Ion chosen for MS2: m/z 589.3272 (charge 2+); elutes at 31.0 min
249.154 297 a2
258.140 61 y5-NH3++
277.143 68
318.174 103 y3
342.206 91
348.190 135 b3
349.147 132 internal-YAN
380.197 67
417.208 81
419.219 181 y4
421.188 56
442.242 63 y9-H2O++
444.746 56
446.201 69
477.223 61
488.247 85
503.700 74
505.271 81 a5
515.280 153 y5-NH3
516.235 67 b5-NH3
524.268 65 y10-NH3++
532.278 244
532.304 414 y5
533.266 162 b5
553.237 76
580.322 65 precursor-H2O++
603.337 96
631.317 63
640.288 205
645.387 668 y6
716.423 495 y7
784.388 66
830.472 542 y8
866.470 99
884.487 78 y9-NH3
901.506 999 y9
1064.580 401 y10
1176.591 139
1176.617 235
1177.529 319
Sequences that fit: {"LYANAILTNGK": 0.99}
Modifications: none
Formula: C53H88N14O16
Mass error: -8.8 ppm
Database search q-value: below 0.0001
Residues the ladder does not order: N9-K11

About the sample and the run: Proteolysis was carried out with trypsin.